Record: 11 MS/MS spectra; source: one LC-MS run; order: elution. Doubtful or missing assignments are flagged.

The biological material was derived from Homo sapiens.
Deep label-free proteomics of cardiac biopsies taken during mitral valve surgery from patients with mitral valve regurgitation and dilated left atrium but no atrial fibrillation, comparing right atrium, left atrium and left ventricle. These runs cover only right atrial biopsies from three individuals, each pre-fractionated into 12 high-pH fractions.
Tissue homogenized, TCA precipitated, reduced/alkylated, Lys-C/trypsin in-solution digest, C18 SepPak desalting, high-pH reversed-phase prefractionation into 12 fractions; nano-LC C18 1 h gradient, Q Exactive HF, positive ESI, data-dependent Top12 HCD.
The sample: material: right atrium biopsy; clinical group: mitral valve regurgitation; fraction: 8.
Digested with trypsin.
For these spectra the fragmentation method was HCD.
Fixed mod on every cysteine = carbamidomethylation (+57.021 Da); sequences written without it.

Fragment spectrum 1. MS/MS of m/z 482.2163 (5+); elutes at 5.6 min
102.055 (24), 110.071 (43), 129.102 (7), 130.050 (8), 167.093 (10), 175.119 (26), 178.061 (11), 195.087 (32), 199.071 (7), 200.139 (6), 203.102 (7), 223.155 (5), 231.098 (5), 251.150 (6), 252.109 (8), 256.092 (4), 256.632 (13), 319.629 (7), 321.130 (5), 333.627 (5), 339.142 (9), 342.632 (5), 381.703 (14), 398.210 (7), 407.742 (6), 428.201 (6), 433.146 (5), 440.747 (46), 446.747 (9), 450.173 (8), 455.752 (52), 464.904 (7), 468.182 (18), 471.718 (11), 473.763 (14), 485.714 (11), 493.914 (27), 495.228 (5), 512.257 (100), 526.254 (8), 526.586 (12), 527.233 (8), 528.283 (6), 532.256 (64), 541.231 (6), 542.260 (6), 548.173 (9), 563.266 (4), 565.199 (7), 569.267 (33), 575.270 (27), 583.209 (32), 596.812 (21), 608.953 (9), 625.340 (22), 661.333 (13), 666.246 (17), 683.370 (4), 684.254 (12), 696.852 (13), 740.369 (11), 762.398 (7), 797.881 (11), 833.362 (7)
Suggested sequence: GHGSEDTEDSAEHRHHLP[Oxidation]SHR (0.60) / GHGSEDTEDSAEHRHHLPSH[Oxidation]R (0.15) / something unlisted (0.25)
Interpreted peaks (first sequence):
512.257 → y(4)
532.256 → y(13)(3+)
110.071 → imm(H)
583.209 → b(6)
195.087 → b(2)
493.914 → y(12)(3+)
575.270 → y(14)(3+)
175.119 → y(1)
102.055 → imm(E)
625.340 → y(5)
596.812 → y(9)(2+)
468.182 → b(5)
666.246 → b(7)-18
381.703 → y(6)(2+)
696.852 → y(11)(2+)
256.632 → y(4)(2+)
661.333 → y(10)(2+)
684.254 → b(7)
740.369 → y(12)(2+)
797.881 → y(13)(2+)
167.093 → a(2)
339.142 → b(4)
608.953 → y(15)(3+)
252.109 → b(3)
450.173 → b(5)-18
565.199 → b(6)-18
398.210 → y(9)(3+)
464.904 → y(11)(3+)
203.102 → internal TE-28
762.398 → y(6)
528.283 → y(8)(2+)
251.150 → internal HL
495.228 → y(4)-17
321.130 → b(4)-18
333.627 → b(7)-18(2+)
342.632 → b(7)(2+)
223.155 → internal HL-28
231.098 → internal TE

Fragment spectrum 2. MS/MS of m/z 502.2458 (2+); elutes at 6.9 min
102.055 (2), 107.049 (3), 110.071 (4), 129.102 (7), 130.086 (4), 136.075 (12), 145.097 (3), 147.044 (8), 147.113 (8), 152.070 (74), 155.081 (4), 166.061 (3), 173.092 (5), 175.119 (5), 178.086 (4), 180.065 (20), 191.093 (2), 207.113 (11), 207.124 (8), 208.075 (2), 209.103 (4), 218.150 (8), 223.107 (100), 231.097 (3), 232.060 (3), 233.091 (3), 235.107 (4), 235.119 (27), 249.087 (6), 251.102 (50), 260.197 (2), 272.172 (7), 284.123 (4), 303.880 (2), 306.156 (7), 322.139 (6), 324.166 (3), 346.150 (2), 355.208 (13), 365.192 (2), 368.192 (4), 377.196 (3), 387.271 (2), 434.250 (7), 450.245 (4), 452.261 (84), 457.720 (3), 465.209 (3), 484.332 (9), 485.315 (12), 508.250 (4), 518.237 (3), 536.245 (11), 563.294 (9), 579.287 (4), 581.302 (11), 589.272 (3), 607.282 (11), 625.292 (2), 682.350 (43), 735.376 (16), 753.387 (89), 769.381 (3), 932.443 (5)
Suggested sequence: none found

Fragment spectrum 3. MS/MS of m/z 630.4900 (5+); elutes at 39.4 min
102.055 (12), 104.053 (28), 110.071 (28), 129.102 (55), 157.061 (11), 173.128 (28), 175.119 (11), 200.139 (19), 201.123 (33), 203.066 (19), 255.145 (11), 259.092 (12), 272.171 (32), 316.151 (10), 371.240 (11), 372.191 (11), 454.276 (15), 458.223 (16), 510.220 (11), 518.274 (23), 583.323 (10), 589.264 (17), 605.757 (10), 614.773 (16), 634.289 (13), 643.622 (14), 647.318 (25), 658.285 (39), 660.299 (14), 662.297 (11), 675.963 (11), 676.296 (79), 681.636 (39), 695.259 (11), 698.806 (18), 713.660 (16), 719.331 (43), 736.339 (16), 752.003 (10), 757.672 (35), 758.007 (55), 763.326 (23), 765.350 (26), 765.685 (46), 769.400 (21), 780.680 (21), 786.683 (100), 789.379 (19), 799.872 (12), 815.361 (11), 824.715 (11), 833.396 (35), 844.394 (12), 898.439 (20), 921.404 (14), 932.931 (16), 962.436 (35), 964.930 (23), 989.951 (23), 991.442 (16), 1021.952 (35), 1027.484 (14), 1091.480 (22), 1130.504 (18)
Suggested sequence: AKEEMSLSDLNSQDRVDHEEWEM[Oxidation]VPR via the M+2 peak (0.99)
PTMs: oxidation on M23; Chemical formula: C130H204N38O49S2; Protein match: Starch-binding domain-containing protein 1 (STBD1, O95210); Residues: 183-208; Stretches of unproven order: A1-K2, S12-D14, R15-D17
Interpreted peaks:
786.683 → y(19)(3+)
676.296 → b(6)
758.007 → y(18)(3+) 13C
719.331 → y(17)(3+)
658.285 → b(6)-18
681.636 → y(16)(3+)
757.672 → y(18)(3+)
833.396 → y(6)
1021.952 → y(16)(2+)
962.436 → y(7)
201.123 → internal SL
272.171 → y(2)
104.053 → imm(M)
110.071 → imm(H)
173.128 → internal SL-28
647.318 → y(5)
964.930 → y(15)(2+)
518.274 → y(4)
989.951 → y(16)-64(2+)
1091.480 → y(8)
769.400 → y(6)-64
898.439 → y(7)-64
200.139 → b(2)
203.066 → internal SD
789.379 → b(7)
589.264 → b(5)
932.931 → y(15)-64(2+)
614.773 → y(9)(2+)
458.223 → b(4)
991.442 → b(9)
454.276 → y(4)-64
643.622 → y(15)(3+)
1027.484 → y(8)-64
102.055 → imm(E)
799.872 → y(12)(2+)
259.092 → internal EE
175.119 → y(1)
371.240 → y(3)
255.145 → y(2)-17
583.323 → y(5)-64
316.151 → internal LSD

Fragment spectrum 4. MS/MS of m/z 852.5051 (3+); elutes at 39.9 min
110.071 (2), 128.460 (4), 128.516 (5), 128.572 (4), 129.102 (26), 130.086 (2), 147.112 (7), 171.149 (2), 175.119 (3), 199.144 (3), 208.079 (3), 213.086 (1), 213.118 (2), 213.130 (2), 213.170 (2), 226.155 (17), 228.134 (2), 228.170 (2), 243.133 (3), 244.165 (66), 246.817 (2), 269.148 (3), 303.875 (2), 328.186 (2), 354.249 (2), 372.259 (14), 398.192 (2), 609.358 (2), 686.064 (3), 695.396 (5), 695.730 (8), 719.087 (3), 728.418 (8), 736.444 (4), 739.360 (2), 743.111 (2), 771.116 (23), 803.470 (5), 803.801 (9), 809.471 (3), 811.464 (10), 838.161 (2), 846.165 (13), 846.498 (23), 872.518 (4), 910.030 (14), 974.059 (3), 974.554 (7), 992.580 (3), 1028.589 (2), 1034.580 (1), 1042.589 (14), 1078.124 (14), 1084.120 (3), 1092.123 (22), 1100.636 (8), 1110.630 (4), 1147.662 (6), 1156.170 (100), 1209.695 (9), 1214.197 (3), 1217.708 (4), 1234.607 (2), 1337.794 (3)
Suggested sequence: VVEVIRDWLVKPIRDQHVKPK via the M+1 peak (0.99)
PTMs: none; Chemical formula: C118H196N34O29; Protein match: Titin (TTN, Q8WZ42); Residues: 12227-12247; Stretches of unproven order: V4-D7, W8-L9, P12-D15
Interpreted peaks:
1156.170 → b(19)(2+)
244.165 → y(2)
129.102 → y(1)-18
846.498 → precursor-17(3+)
1092.123 → b(18)(2+)
226.155 → y(2)-18
1042.589 → b(17)(2+)
372.259 → y(3)
910.030 → b(15)(2+)
846.165 → precursor-18(3+)
811.464 → b(7)
1209.695 → b(10)
974.554 → b(16)(2+) 13C
147.112 → y(1)
1147.662 → b(19)-17(2+)
1110.630 → b(9)
1217.708 → y(10)
736.444 → y(6)
872.518 → y(14)(2+)
1337.794 → b(11)
974.059 → b(16)(2+)
199.144 → b(2)
171.149 → a(2)
110.071 → imm(H)
609.358 → y(10)(2+)
328.186 → b(3)
130.086 → y(1)-17
354.249 → y(3)-18
743.111 → y(18)(3+)
228.170 → internal VK

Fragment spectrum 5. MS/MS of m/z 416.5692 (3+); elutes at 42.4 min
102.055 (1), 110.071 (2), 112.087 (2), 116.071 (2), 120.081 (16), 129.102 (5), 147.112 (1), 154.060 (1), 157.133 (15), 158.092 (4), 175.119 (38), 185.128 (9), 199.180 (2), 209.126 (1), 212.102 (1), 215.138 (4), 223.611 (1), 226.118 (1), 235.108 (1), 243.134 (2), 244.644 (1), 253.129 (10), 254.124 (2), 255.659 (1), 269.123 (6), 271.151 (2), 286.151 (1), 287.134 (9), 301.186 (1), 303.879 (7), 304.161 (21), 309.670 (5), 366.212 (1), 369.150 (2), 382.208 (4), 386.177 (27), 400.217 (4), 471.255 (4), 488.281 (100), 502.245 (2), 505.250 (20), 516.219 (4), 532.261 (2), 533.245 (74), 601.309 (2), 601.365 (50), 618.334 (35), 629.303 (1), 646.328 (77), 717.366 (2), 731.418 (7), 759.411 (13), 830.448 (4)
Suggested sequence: NRDFLLALER via the M+1 peak (0.99)
PTMs: none; Chemical formula: C55H91N17O16; Protein match: CUE domain-containing protein 1 (CUEDC1, Q9NWM3); Residues: 252-261; Stretches of unproven order: N1-R2
Interpreted peaks:
488.281 → y(4)
646.328 → b(5)
533.245 → b(4)
601.365 → y(5)
175.119 → y(1)
618.334 → a(5)
386.177 → b(3)
304.161 → y(2)
505.250 → a(4)
120.081 → imm(F)
157.133 → internal LA-28
759.411 → b(6)
287.134 → y(2)-17
185.128 → internal LA
731.418 → a(6)
400.217 → y(3)-17
158.092 → y(1)-17
516.219 → b(4)-17
830.448 → b(7)
215.138 → internal LE-28
471.255 → y(4)-17
254.124 → b(2)-17
369.150 → b(3)-17
112.087 → imm(R-17)
243.134 → internal LE
271.151 → b(2)
629.303 → b(5)-17
244.644 → y(4)(2+)
286.151 → y(2)-18
301.186 → y(5)(2+)
102.055 → imm(E)
209.126 → y(3)(2+)

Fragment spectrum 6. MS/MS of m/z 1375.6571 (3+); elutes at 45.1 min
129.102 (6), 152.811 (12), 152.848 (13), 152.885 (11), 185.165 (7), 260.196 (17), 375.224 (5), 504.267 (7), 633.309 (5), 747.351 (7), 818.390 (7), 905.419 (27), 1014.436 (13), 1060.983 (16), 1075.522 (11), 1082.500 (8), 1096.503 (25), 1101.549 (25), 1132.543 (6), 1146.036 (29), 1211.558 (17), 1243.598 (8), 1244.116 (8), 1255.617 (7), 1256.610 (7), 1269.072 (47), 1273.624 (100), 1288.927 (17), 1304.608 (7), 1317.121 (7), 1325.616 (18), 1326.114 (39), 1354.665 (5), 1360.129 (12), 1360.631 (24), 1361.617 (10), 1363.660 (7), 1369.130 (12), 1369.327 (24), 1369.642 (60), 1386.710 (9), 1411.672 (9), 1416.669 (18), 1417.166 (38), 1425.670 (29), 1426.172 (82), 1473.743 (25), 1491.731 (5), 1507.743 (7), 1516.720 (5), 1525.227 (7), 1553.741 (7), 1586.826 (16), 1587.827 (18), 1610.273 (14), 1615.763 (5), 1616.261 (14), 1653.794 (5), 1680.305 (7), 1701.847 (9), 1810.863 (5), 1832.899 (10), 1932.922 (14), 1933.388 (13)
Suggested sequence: IVACASYKPSREESSSGSSHAVMDISLPTGISANEEDLK via the M+2 peak (0.90)
PTMs: only the fixed ones; Chemical formula: C172H280N48O65S2; Protein match: Complement C5 (C5, P01031); Residues: 1402-1440; Stretches of unproven order: I1-K8, P9-E13, S14-H20, P28-T29, G30-I31, L38-K39
Interpreted peaks:
1273.624 → y(12)
1426.172 → b(27)(2+) 13C
1369.642 → b(26)(2+) 13C
1269.072 → b(24)(2+)
1326.114 → b(25)(2+) 13C
1417.166 → b(27)-17(2+)
1146.036 → b(22)(2+)
1425.670 → b(27)(2+)
905.419 → y(8)
1473.743 → y(14)
1096.503 → b(21)(2+)
1369.327 → precursor-17(3+)
1360.631 → b(26)-17(2+)
1587.827 → y(15) 13C
1416.669 → b(27)-18(2+)
1325.616 → b(25)(2+)
260.196 → y(2)
1211.558 → b(23)(2+)
1060.983 → b(20)(2+)
1586.826 → y(15)
1616.261 → y(31)(2+) 13C
1369.130 → b(26)(2+)
1360.129 → b(26)-18(2+)
1075.522 → y(10)
1832.899 → y(17)
1701.847 → y(16)
1386.710 → y(13)
747.351 → y(6)
1256.610 → y(12)-17
1255.617 → y(12)-18
1680.305 → b(33)-17(2+)
504.267 → y(4)
818.390 → y(7)
185.165 → a(2)
129.102 → y(1)-18
1491.731 → b(13)
375.224 → y(3)
633.309 → y(5)
1615.763 → y(31)(2+)

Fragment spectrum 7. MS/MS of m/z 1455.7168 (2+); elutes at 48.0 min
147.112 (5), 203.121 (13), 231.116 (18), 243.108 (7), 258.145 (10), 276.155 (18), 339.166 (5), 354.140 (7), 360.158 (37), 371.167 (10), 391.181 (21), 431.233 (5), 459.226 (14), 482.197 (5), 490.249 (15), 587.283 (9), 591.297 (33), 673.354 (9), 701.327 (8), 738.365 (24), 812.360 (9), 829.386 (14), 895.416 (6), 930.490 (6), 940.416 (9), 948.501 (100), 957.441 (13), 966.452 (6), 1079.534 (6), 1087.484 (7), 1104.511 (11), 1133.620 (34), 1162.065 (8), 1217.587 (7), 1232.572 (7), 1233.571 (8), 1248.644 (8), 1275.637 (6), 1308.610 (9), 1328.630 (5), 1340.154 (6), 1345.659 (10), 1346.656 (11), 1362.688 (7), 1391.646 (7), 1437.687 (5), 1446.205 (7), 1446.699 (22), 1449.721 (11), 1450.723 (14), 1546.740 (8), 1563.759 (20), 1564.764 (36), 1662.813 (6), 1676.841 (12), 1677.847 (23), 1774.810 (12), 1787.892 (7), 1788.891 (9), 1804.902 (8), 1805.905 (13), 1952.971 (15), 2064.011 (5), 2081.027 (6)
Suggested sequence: MVEVQNQQFQ[Deamidated]INSNDGKPLFTVDEK via the M+1 peak (0.45) / MVEVQNQQFQINSNDGKPLFTVDEK via the M+2 peak (0.40) / MVEVQNQQFQIN[Deamidated]SNDGKPLFTVDEK via the M+1 peak (0.05)
Protein match: Gamma-sarcoglycan (SGCG, Q13326); Residues: 132-156
Interpreted peaks (first sequence):
948.501 → y(8)
360.158 → b(3)
1564.764 → y(14) 13C
1133.620 → y(10)
591.297 → y(5)
738.365 → y(6)
1677.847 → y(15) 13C
1446.699 → precursor-17(2+)
391.181 → y(3)
1563.759 → y(14)
231.116 → b(2)
276.155 → y(2)
1952.971 → y(17)
490.249 → y(4)
829.386 → b(7)
1450.723 → y(13) 13C
459.226 → b(4)
957.441 → b(8)
203.121 → a(2)
1676.841 → y(15)
1104.511 → b(9)
1449.721 → y(13)
1346.656 → y(12)-17 13C
258.145 → y(2)-18
371.167 → internal QNQ
1345.659 → y(12)-17
587.283 → b(5)
1308.610 → b(23)-18(2+)
812.360 → b(7)-17
673.354 → internal PLFTVD
940.416 → b(8)-17
1788.891 → y(16)-18 13C
1546.740 → y(14)-17
1248.644 → y(11)
701.327 → b(6)
1162.065 → y(20)(2+)
243.108 → internal QN
1446.205 → precursor-18(2+)
1217.587 → y(21)-17(2+)
1087.484 → b(9)-17
1362.688 → y(12)
1787.892 → y(16)-18
2081.027 → y(18)
1340.154 → y(23)(2+)
930.490 → y(8)-18
147.112 → y(1)
1328.630 → b(11)-18
431.233 → a(4)

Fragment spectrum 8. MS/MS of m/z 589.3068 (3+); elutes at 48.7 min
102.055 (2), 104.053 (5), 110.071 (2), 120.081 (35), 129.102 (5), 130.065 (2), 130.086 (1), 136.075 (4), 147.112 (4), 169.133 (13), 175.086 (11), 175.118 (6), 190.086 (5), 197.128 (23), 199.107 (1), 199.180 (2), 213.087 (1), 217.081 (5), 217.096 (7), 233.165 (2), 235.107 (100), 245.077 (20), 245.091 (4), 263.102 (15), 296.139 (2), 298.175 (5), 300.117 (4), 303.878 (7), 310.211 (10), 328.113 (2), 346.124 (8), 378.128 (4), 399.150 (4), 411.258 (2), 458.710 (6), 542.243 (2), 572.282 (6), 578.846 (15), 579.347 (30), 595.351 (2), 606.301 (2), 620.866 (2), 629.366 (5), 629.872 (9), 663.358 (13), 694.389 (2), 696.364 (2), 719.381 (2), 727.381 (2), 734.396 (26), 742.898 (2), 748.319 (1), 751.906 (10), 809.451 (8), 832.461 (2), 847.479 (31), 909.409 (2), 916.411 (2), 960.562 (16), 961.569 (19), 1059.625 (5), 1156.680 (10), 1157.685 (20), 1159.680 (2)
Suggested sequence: DFDETPVIIASCLRK via the M+2 peak (0.99)
PTMs: only the fixed ones; Chemical formula: C77H126N20O25S; Protein match: ATP-binding cassette sub-family A member 9 (ABCA9, Q8IUA7); Residues: 1276-1290; Stretches of unproven order: D1-F2, S11-R14
Interpreted peaks:
235.107 → a(2)
120.081 → imm(F)
847.479 → y(7)
579.347 → y(10)(2+) 13C
734.396 → y(6)
197.128 → internal PV
1157.685 → y(10) 13C
245.077 → internal DE
961.569 → y(8) 13C
960.562 → y(8)
578.846 → y(10)(2+)
263.102 → b(2)
169.133 → internal PV-28
663.358 → y(5)
310.211 → internal PVI
1156.680 → y(10)
629.872 → y(11)(2+) 13C
346.124 → internal DET
629.366 → y(11)(2+)
298.175 → internal TPV
1059.625 → y(9)
217.081 → internal DE-28
129.102 → y(1)-18
378.128 → b(3)
147.112 → y(1)
245.091 → b(2)-18
328.113 → internal DET-18
102.055 → imm(E)
411.258 → internal TPVI
199.107 → internal TP
130.086 → y(1)-17

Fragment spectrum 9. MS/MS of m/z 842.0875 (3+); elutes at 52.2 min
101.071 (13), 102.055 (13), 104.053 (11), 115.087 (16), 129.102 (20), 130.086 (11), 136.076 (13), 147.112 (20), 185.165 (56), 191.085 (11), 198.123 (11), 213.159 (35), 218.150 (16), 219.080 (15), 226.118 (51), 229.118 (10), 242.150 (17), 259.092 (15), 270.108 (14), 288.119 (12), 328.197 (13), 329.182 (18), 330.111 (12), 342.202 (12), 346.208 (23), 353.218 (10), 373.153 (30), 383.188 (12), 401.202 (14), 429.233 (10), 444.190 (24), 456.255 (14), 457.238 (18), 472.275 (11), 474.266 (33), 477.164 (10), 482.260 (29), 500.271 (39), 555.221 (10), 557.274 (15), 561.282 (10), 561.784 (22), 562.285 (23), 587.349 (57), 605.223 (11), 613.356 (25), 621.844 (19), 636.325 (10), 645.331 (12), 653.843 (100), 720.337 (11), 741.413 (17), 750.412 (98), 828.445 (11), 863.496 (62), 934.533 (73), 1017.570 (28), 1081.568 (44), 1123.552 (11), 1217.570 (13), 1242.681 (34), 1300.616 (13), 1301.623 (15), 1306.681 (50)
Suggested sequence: LVESAIQSMEEPQM[Oxidation]ALYLQQAK via the M+1 peak (0.99)
PTMs: oxidation on M14; Chemical formula: C109H179N27O37S2; Protein match: Tripartite motif-containing protein 54 (TRIM54, Q9BYV2); Residues: 263-284; Stretches of unproven order: L1-V2, M9-E11, P12-Q13
Interpreted peaks:
653.843 → y(11)(2+)
750.412 → y(6)
934.533 → y(8)
863.496 → y(7)
587.349 → y(5)
185.165 → a(2)
226.118 → internal PQ
1306.681 → y(11)
1081.568 → y(9)
500.271 → b(5)
213.159 → b(2)
1242.681 → y(11)-64
474.266 → y(4)
373.153 → internal PQM[Oxidation]
482.260 → b(5)-18
1017.570 → y(9)-64
613.356 → b(6)
444.190 → internal PQM[Oxidation]A
346.208 → y(3)
129.102 → y(1)-18
147.112 → y(1)
621.844 → y(11)-64(2+)
457.238 → y(4)-17
329.182 → y(3)-17
741.413 → b(7)
242.150 → internal IQ
218.150 → y(2)
557.274 → internal PQM[Oxidation]AL
219.080 → internal SM
259.092 → internal EE
270.108 → internal ESA-18
401.202 → internal ESAI
456.255 → y(4)-18
102.055 → imm(E)
101.071 → imm(Q)
328.197 → y(3)-18
1217.570 → b(11)
136.076 → imm(Y)
342.202 → b(3)
645.331 → y(11)-17(2+)
288.119 → internal ESA
828.445 → b(8)
472.275 → a(5)
130.086 → y(1)-17
104.053 → imm(M)
720.337 → internal PQM[Oxidation]ALY
191.085 → internal SM-28
198.123 → internal PQ-28
429.233 → b(4)
477.164 → internal SMEE
229.118 → internal VE

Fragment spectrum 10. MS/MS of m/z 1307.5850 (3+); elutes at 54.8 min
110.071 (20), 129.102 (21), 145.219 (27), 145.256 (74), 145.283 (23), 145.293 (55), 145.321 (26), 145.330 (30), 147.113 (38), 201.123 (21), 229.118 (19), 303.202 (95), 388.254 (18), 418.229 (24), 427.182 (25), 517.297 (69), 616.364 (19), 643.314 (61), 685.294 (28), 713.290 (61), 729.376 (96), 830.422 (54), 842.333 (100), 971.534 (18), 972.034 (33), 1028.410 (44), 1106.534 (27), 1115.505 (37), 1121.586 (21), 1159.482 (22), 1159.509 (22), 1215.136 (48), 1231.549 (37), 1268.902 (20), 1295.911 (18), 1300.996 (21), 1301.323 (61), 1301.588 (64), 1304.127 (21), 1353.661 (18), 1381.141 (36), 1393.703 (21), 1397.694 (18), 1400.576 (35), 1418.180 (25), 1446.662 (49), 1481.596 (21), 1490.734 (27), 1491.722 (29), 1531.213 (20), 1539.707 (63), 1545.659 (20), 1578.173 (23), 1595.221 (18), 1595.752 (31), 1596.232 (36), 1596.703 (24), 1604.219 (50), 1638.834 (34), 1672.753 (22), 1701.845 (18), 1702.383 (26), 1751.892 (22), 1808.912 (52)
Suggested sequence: DLSEMHEWMTQAEEEYLERDFEYKTPDELQK via the M+1 peak (0.90)
PTMs: none; Chemical formula: C171H251N41O61S2; Protein match: Dystrophin (DMD, P11532); Residues: 1165-1195; Stretches of unproven order: S3-M5, T10-D20, F21-E22, P26-D27, L29-Q30
Interpreted peaks:
842.333 → b(7)
729.376 → y(6)
517.297 → y(4)
1539.707 → y(24)(2+)
713.290 → b(6)
830.422 → y(7)
1604.219 → y(25)(2+)
1446.662 → y(23)(2+)
1028.410 → b(8)
147.113 → y(1)
1381.141 → y(22)(2+)
685.294 → a(6)
427.182 → b(4)-18
1672.753 → y(26)(2+)
1481.596 → b(23)(2+)
129.102 → y(1)-18
201.123 → a(2)
1121.586 → y(9)
110.071 → imm(H)
1545.659 → b(24)(2+)
1268.902 → y(30)(3+)
229.118 → b(2)
388.254 → y(3)
1595.221 → y(25)-18(2+)
1397.694 → y(11)

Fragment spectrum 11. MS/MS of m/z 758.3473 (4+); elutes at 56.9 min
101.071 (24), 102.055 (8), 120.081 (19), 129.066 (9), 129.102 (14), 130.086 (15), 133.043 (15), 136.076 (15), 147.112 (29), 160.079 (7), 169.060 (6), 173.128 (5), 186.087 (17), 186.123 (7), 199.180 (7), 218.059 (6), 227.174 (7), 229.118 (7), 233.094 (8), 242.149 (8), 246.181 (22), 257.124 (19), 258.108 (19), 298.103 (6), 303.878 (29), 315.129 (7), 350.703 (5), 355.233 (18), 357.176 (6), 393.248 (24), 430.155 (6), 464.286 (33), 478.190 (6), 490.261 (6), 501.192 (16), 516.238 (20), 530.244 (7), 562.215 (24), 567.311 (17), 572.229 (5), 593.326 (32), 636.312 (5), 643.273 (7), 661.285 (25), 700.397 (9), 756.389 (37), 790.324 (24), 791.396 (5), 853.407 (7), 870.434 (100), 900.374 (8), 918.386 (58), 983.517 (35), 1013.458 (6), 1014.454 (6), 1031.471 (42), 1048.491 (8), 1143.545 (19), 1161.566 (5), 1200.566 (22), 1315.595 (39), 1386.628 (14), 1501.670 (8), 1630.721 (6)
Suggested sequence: MTEAEVEQLLAGQEDAN[Deamidated]GCINYEAFVK (0.98)
PTMs: deamidation on N17; Chemical formula: C129H200N32O48S2; Protein match: Myosin light chain 4 (MYL4, P12829); Residues: 166-192; Stretches of unproven order: M1-T2, E3-E5, L10-Q13
Interpreted peaks:
870.434 → y(7)
918.386 → b(8)
1031.471 → b(9)
1315.595 → y(11)
756.389 → y(6)
983.517 → y(8)
464.286 → y(4)
593.326 → y(5)
147.112 → y(1)
661.285 → b(6)
562.215 → b(5)
101.071 → imm(Q)
393.248 → y(3)
790.324 → b(7)
1200.566 → y(10)
246.181 → y(2)
258.108 → internal EQ
120.081 → imm(F)
1143.545 → y(9)
257.124 → internal AGQ
355.233 → internal QLL
186.087 → internal GQ
130.086 → y(1)-17
133.043 → imm(C(cam))
136.076 → imm(Y)
129.102 → y(1)-18
1386.628 → y(12)
129.066 → internal AG
1048.491 → y(19)-17(2+)
242.149 → internal QL
1501.670 → y(13)
102.055 → imm(E)
233.094 → b(2)
900.374 → b(8)-18
199.180 → internal LL-28
229.118 → internal EV
227.174 → internal LL
315.129 → internal GQE
643.273 → b(6)-18
853.407 → y(7)-17
478.190 → internal NYEA
1630.721 → y(14)
430.155 → internal GQED
1014.454 → b(9)-17
218.059 → internal GC
1013.458 → b(9)-18
357.176 → internal VEQ